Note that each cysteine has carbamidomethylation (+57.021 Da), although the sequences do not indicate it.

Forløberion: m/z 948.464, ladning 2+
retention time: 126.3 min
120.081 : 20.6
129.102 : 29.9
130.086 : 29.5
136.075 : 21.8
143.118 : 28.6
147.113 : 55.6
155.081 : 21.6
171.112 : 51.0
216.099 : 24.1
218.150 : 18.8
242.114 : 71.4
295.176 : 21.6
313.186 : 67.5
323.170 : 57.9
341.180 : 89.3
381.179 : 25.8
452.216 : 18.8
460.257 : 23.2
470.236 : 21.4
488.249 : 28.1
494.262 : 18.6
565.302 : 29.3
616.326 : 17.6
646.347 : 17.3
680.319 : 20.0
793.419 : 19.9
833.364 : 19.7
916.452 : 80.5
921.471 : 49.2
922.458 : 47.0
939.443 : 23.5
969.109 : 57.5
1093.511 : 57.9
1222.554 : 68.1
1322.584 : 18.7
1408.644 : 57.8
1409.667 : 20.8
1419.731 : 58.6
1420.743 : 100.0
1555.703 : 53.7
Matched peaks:
147.113  y1
381.179  y3
452.216  y4
565.302  y5
680.319  y6
793.419  y7
1093.511  y10
1222.554  y11
1408.644  y13
1555.703  y14
155.081  b2
242.114  b3
341.180  b4
488.249  b5
129.102  y1-H2O
130.086  y1-NH3
616.326  y6-CH4SO
323.170  b4-H2O
470.236  b5-H2O
313.186  a4
460.257  a5
916.452  prec-CH4SO++
939.443  prec-H2O++
120.081  imm(F)
First choice: PGSVFSVEGENLDLAM[Oxidation]SK
How sure: 90%
PTMs: oxidation on M16
Molecular formula: C81H130N20O30S
Intensity explained: 63%
Protein match: Plexin-B1 (PLXNB1, O43157)
Location: 1396-1413
Precursor neutral mass: 1894.913 Da
Stretches of unproven order: P1-G2, S6-V7, G9-N11, M16-S17

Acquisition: The sample comes from Homo sapiens. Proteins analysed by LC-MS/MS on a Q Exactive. Experimental condition: method: Q Exactive, LC-MS/MS. Digestion was done with trypsin. Ions fragmented via HCD.